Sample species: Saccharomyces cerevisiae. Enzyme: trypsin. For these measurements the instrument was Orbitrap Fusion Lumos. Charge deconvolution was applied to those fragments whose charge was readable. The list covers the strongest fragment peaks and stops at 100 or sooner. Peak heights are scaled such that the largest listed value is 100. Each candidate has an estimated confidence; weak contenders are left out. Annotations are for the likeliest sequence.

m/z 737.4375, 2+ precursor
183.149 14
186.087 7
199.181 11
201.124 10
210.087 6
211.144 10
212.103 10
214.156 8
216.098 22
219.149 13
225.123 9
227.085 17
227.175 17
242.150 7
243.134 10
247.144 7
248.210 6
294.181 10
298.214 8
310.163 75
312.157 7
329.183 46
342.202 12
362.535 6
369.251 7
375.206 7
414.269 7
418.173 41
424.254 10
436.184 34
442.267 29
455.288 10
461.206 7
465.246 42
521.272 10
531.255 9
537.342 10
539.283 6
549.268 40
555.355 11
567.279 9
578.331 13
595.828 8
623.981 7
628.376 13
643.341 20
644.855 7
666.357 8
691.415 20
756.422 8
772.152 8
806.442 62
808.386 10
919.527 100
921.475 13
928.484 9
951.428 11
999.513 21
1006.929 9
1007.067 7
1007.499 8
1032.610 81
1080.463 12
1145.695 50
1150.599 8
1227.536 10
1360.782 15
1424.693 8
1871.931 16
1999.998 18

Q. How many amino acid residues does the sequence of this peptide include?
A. Length: 13 residues.

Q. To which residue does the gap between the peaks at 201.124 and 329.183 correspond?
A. Observed 128.059, residue mass 128.059, matched to glutamine (Q).

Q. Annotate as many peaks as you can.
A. {"294.181": "y2+ +FK", "465.246": "y4+ +GN", "578.331": "y5+ +L", "691.415": "y6+ +L", "806.442": "y7+ +D", "919.527": "y8+ +I", "1032.610": "y9+ +L", "1145.695": "y10+ +L", "1360.782": "y12+ +SQ", "201.124": "b2+ +IS", "329.183": "b3+ +Q", "442.267": "b4+ +L", "555.355": "b5+ +L", "628.376": "y11-H2O++", "312.157": "b3-NH3+", "424.254": "b4-H2O+", "537.342": "b5-H2O+", "414.269": "a4+", "199.181": "int. LL-CO", "214.156": "int. QL-CO", "216.098": "int. SQ", "227.175": "int. LL", "242.150": "int. QL", "342.202": "int. LID", "455.288": "int. LLID"}

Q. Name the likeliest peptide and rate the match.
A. ISQLLIDLLGNFK [99%]

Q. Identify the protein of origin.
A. AP-1 accessory protein LAA1 (LAA1, P39526), residues 1452 to 1464.

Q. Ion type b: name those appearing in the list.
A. b2, b3, b4 and b5.

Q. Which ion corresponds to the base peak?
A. m/z 919.527 = y8+; the last 8 residues (IDLLGNFK), charge 1+.

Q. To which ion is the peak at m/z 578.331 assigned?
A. m/z 578.331 is assigned as y5+, that is, the last 5 residues (LGNFK), charge 1+.